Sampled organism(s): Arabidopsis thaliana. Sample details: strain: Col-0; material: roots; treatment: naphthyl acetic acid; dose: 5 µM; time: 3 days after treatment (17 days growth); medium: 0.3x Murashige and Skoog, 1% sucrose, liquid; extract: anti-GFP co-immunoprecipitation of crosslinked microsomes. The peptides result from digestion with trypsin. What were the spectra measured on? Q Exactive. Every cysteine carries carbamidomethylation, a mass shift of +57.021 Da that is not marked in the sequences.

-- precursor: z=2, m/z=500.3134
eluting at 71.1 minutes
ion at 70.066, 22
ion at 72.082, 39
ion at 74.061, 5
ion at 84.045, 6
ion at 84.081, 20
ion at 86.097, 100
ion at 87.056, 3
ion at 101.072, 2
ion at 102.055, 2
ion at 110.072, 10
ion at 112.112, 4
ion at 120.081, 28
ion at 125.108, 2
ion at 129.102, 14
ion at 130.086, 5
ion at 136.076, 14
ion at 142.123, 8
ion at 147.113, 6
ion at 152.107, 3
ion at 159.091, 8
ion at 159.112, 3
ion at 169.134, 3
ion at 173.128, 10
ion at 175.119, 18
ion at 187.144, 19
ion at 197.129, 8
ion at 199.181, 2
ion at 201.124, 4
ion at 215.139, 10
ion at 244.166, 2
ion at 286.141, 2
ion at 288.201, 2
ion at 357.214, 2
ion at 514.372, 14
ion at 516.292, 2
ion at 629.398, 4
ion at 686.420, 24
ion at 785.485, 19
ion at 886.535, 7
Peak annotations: 175.119 = y1, 288.201 = y2, 514.372 = y4, 629.398 = y5, 686.420 = y6, 785.485 = y7, 886.535 = y8, 215.139 = b2, 197.129 = b2-H2O, 187.144 = a2, 173.128 = int(TV-CO), 201.124 = int(TV), 286.141 = int(GDI), 72.082 = immonium V, 74.061 = immonium T, 86.097 = immonium L/I
ID: LTVGDIILR [50%]; alternatively ITVGDIILR [50%]
I/L variants: identical fragment masses.
Neutral mass: 998.612 Da